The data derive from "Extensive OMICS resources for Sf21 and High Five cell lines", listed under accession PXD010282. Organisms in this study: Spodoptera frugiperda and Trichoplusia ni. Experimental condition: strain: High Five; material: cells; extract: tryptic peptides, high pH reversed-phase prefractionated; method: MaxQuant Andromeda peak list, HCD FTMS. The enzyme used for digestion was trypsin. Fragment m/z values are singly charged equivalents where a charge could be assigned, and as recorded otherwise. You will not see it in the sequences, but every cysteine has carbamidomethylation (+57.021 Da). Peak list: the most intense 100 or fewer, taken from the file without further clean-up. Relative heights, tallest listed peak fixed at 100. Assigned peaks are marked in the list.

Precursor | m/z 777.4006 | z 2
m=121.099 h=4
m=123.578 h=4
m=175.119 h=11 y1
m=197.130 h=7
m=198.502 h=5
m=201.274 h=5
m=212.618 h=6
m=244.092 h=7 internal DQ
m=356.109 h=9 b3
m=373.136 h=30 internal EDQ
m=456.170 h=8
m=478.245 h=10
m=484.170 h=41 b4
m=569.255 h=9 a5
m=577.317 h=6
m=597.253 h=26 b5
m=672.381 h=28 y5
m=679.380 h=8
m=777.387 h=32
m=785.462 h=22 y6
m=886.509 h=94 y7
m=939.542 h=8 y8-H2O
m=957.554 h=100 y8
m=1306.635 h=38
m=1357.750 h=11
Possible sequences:
#1 [Gln->pyro-Glu]-QEDQLATLQQQLR | 99%
Chemical formula: C65H108N20O24
Theoretical neutral mass: 1552.7845 Da
Precursor error: +1.4 ppm
Matched intensity: 73%
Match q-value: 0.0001
Species: Trichoplusia ni
Measured neutral mass: 1552.787 Da